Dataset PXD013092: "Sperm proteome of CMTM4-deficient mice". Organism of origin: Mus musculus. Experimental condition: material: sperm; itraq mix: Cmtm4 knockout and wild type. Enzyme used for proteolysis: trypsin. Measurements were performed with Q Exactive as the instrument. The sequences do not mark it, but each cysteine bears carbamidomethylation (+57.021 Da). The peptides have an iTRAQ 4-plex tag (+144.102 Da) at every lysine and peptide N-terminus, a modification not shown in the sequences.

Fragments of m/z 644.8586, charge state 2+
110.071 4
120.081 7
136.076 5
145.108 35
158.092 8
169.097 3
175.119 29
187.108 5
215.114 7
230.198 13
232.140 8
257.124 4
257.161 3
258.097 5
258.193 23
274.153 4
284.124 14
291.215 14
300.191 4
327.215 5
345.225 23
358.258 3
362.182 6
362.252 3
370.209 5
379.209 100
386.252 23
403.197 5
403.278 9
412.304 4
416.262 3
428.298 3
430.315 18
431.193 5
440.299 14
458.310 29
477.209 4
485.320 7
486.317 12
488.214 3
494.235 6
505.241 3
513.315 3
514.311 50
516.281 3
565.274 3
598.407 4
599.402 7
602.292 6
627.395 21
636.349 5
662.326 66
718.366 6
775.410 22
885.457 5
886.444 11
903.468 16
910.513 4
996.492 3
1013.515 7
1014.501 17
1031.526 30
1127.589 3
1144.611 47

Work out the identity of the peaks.
120.081 [imm. F], 145.108 [intact tag], 158.092 [y1-NH3], 169.097 [int. PA], 175.119 [y1], 215.114 [y2-NH3], 230.198 [a1], 232.140 [y2], 257.124 [int. QQ], 258.193 [b1], 284.124 [int. PAD], 358.258 [a2], 362.182 [y3-NH3], 370.209 [int. QQL], 379.209 [y3], 386.252 [b2], 431.193 [int. PADF], 477.209 [y4-NH3], 486.317 [a3], 488.214 [int. PADFG], 494.235 [y4], 514.311 [b3], 565.274 [y5], 599.402 [a4], 627.395 [b4], 636.349 [precursor-NH3 2+], 662.326 [y6], 775.410 [y7], 885.457 [y8-H2O], 886.444 [y8-NH3], 903.468 [y8], 910.513 [b7], 1013.515 [y9-H2O], 1014.501 [y9-NH3], 1031.526 [y9]

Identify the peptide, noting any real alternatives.
LQQLPADFGR (high, 99%)

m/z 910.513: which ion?
The signal at m/z 910.513 is annotated b7: the first 7 residues (LQQLPAD), charge 1+.